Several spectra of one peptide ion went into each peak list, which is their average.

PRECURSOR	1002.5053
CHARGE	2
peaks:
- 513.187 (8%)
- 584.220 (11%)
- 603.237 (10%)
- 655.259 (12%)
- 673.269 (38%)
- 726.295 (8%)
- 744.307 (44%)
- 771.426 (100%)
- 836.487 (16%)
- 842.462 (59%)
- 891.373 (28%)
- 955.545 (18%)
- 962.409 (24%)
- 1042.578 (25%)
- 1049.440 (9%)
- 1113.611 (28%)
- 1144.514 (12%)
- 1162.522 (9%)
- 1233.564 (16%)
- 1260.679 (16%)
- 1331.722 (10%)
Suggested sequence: AAESGDAAAFASLAPADLSLR
How sure: fairly confident
Alternative assignments: none in contention
Chemical formula: C86H138N24O31; Share of listed intensity explained: 95%; Backbone bonds with an ion: 7 of 20
Annotation:
* 513.187 = b6-H2O
* 584.220 = b7-H2O
* 655.259 = b8-H2O
* 673.269 = b8
* 726.295 = b9-H2O
* 744.307 = b9
* 771.426 = y7
* 842.462 = y8
* 891.373 = b10
* 955.545 = y9
* 962.409 = b11
* 1042.578 = y10
* 1049.440 = b12
* 1113.611 = y11
* 1144.514 = b13-H2O
* 1162.522 = b13
* 1233.564 = b14
* 1260.679 = y12
* 1331.722 = y13

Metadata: In terms of species, the sample is from Zea mays. The method of fragmentation was CID.